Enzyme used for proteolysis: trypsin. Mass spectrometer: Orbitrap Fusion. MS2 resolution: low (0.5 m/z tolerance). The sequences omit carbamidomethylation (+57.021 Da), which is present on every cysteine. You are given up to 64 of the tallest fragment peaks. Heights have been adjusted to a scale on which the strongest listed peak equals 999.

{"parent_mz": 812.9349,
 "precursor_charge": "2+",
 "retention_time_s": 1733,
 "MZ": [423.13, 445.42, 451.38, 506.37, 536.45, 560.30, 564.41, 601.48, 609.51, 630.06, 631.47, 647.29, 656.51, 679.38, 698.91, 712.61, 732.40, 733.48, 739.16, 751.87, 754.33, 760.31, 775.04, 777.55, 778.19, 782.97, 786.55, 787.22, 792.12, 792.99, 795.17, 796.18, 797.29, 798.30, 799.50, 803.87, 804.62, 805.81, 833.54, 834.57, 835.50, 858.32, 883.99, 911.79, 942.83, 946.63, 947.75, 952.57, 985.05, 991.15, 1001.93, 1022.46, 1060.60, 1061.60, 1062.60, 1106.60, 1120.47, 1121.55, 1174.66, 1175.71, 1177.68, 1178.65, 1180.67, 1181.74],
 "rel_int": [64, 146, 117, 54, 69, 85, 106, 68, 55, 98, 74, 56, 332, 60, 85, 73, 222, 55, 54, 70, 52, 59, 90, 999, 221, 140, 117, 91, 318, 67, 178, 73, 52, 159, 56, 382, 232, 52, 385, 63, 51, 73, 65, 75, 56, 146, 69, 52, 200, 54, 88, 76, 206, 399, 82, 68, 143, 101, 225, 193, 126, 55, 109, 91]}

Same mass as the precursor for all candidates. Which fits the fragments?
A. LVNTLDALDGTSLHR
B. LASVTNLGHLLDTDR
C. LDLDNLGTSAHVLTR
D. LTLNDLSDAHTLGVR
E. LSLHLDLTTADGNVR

The answer is LSLHLDLTTADGNVR, option E.

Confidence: confident
Explained peaks:
  445.42 y4+
  560.30 y5+
  631.47 y6+
  732.40 y7+
  833.54 y8+
  946.63 y9+
  1061.60 y10+
  1174.66 y11+
  656.51 y12++
  451.38 b4+
  564.41 b5+
  679.38 b6+
  1180.67 b11+
  536.45 a5+
  803.87 prec-H2O++
  733.48 y7+ isotope
  834.57 y8+ isotope
  947.75 y9+ isotope
  1062.60 y10+ isotope
  1175.71 y11+ isotope
  1181.74 b11+ isotope